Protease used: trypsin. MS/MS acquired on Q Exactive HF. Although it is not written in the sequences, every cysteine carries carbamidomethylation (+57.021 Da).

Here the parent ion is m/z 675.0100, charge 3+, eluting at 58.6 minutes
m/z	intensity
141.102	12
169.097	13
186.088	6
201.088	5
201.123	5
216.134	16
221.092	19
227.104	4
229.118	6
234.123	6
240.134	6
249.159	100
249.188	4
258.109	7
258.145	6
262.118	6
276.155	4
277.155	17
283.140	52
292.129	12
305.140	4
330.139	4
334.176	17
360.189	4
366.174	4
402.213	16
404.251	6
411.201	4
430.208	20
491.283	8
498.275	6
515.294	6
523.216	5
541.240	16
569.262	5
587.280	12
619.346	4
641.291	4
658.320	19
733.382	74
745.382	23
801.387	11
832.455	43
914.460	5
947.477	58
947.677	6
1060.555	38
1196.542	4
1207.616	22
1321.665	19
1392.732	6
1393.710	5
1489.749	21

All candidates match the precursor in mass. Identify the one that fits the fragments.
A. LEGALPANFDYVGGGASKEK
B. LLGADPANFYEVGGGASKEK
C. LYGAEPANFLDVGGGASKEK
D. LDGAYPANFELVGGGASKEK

Pick C, LYGAEPANFLDVGGGASKEK. Totals of matched b and y ions: 6 for A, 6 for B, 15 for C and 7 for D.

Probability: 99%
What each peak is:
- a(2), 249.159
- y(8), 733.382
- y(10), 947.477
- internal PAN, 283.140
- y(9), 832.455
- y(11), 1060.555
- y(15)^2+, 745.382
- y(12), 1207.616
- y(15), 1489.749
- internal PANF, 430.208
- internal YG, 221.092
- internal PANFLD, 658.320
- y(13), 1321.665
- b(3), 334.176
- b(2), 277.155
- internal SK, 216.134
- internal PA, 169.097
- internal PA-CO, 141.102
- internal YGA, 292.129
- y(16)-NH3^2+, 801.387
- y(4), 491.283
- internal GAE, 258.109
- y(3), 404.251
- internal NF-CO, 234.123
- internal NF, 262.118
- internal LD, 229.118
- internal AN, 186.088
- y(14), 1392.732
- y(2)-H2O, 258.145
- internal AE, 201.088
- internal LD-CO, 201.123
- y(6), 619.346
- internal EP, 227.104
- y(2), 276.155